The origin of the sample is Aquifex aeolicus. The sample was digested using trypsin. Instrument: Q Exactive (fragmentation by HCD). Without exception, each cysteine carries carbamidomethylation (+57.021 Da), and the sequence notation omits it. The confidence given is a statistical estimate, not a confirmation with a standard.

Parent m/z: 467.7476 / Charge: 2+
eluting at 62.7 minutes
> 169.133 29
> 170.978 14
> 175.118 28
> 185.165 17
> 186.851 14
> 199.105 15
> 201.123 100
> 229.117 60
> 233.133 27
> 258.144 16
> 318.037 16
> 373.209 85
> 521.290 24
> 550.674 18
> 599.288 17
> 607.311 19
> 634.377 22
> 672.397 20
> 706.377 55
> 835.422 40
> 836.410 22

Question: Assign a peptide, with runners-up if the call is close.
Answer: VEVSFPEK, probability 99%

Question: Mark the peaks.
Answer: 201.123 is a_2, 373.209 is y_3, 229.117 is b_2, 706.377 is y_6, 835.422 is y_7, 607.311 is y_5, 258.144 is y_2-18

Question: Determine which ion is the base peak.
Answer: m/z 201.123 corresponds to a_2, i.e. the first 2 residues (VE), charge 1+, minus CO.

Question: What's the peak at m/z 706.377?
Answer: The ion y_6 gives the peak at m/z 706.377; it corresponds to the last 6 residues (VSFPEK), charge 1+.

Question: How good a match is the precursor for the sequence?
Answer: The m/z calculates to 467.7477, so the error is -0.1 ppm.